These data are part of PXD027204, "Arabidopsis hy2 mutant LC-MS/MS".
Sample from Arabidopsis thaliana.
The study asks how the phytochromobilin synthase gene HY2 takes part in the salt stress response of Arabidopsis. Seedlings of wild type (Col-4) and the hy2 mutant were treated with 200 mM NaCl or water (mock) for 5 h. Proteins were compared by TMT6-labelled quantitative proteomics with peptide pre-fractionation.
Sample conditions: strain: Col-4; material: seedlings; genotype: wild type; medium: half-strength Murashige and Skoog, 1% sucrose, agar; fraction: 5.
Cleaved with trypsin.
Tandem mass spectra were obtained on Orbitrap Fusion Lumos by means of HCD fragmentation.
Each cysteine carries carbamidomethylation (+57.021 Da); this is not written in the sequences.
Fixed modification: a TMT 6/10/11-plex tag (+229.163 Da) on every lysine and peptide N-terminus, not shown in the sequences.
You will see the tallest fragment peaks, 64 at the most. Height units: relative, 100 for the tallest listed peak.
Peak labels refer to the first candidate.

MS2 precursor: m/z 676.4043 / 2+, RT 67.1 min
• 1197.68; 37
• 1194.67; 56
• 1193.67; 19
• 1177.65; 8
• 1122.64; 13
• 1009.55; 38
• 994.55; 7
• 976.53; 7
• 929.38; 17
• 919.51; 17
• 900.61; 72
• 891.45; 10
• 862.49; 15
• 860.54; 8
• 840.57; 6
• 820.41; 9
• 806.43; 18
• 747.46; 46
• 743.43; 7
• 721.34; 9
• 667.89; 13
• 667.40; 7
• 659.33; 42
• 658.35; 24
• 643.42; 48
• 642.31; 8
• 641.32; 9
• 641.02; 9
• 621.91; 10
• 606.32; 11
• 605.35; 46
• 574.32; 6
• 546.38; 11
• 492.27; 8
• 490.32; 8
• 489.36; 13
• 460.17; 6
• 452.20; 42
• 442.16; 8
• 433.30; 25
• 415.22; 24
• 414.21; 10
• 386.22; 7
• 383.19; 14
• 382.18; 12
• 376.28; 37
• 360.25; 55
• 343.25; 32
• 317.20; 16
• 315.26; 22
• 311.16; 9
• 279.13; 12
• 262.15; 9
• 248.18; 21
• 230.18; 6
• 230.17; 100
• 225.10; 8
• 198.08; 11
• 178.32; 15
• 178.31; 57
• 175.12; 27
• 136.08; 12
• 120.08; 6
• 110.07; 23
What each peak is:
- F immonium, 120.08
- whole tag, 230.17
- a1, 315.26
- b1, 343.25
- y1, 376.28
- y2, 433.30
- b2, 490.32
- y3, 546.38
- b3, 605.35
- prec-H2O(2+), 667.40
- prec-NH3(2+), 667.89
- y5, 747.46
- b5, 806.43
- y6, 862.49
- b6, 919.51
- b7, 976.53
- y7, 1009.55
Interpretation: IFDSNIGK
Match confidence: 0.99
PTMs: only the fixed ones
Elemental formula: C56[13C]8H104N12[15N]2O17
Backbone bonds with an ion: 6 of 7
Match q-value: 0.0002
Stretches of unproven order: S4-N5